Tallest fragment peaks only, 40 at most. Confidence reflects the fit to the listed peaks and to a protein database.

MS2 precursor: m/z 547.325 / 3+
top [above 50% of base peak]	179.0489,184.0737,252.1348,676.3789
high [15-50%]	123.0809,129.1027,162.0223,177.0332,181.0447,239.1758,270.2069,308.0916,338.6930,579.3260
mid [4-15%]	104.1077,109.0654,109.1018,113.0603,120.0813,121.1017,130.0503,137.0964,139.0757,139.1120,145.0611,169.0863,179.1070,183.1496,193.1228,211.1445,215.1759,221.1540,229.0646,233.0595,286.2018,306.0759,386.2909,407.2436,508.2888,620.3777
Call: PLVATVGLNVPASVRF [0.90]
Modifications: none
Formula: C76H126N20O20
Bond coverage: 4 of 15
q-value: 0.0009
Protein's organism: Mus musculus
Residues the ladder does not order: P1-L2, V3-V10, S13-F16
Interpreted peaks: imm(F) = 120.0813, a2 = 183.1496, b2 = 211.1445, y6^2+ = 338.6930, y4 = 508.2888, y5 = 579.3260, b7-H2O = 620.3777, y6 = 676.3789

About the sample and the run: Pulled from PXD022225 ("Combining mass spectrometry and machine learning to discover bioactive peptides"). The material is from Mus musculus. Experimental condition: material: liver; strain: C57BL/KS; genotype: Lepr db/+; health: lean control; time: age 15 weeks. Note that the peptides were measured with no protease digestion. Which fragmentation method? HCD.